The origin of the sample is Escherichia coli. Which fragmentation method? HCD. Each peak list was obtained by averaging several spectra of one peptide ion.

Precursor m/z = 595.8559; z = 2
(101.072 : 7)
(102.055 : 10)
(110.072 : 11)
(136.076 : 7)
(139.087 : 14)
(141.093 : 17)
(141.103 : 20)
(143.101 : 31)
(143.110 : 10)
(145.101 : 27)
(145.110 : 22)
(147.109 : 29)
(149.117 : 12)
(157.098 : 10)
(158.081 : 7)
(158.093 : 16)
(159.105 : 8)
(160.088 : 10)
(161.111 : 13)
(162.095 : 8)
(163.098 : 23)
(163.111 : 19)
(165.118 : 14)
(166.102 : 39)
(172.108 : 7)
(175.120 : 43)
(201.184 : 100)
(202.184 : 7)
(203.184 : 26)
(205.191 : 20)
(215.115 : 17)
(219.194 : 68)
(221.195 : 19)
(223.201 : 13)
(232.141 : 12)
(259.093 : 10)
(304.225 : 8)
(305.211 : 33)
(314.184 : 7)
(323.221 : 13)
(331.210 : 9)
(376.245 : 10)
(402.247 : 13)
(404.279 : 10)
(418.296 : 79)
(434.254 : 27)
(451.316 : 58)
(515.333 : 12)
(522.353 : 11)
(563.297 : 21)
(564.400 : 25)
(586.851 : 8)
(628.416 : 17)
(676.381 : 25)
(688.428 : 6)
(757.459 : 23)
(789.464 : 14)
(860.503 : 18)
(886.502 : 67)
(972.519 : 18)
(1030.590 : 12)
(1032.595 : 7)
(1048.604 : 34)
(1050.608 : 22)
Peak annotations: 102.055 [E immonium], 158.093 [y1-NH3], 175.120 [y1], 215.115 [y2-NH3], 232.141 [y2], 305.211 [intact tag], 314.184 [y3-NH3], 331.210 [y3], 402.247 [y4], 434.254 [b1], 515.333 [y5], 563.297 [b2], 586.851 [parent-H2O^2+], 628.416 [y6], 676.381 [b3], 757.459 [y7], 789.464 [b4], 860.503 [b5]
Rank 1: [+304.2054]-EELLAVGR (99%)
Modified residues: an iTRAQ 8-plex tag on the N-terminus; Chemical formula: C45[13C]7H91N14[15N]O16; Monoisotopic mass: 1189.6973 Da; Residues the ladder does not order: none